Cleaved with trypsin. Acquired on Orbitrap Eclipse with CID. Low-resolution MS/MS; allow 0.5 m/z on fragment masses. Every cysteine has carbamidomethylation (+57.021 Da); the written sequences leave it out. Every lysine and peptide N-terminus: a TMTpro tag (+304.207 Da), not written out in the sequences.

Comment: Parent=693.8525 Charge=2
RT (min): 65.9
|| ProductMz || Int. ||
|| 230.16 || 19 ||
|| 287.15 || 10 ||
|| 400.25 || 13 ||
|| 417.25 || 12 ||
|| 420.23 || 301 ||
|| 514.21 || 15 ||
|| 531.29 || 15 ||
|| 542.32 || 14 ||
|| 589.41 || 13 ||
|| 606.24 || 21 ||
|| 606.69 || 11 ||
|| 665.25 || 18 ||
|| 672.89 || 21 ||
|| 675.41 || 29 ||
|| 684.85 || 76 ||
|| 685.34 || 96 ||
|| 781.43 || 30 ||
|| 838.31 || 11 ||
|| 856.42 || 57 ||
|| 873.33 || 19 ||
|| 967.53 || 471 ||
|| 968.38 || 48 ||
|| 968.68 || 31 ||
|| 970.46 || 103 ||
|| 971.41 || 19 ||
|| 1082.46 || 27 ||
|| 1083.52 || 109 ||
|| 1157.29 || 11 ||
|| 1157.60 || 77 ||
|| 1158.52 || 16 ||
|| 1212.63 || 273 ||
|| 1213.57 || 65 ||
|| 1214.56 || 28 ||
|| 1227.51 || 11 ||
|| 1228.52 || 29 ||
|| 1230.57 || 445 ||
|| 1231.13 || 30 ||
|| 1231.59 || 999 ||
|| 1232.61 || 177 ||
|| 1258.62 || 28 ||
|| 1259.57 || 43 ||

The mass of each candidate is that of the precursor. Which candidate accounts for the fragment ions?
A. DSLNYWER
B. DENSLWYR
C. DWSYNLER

C.

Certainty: very high, 99%
Matched peaks: y7 = 967.53, b1 = 420.23, b7 = 1212.63, b6 = 1083.52, b5 = 970.46, p-H2O^2+ = 684.85, b7 iso1 = 1213.57, b4 = 856.42, y7 iso1 = 968.38, y6 = 781.43, b3-H2O = 675.41, b2 = 606.24, b5 iso1 = 971.41, y3 = 417.25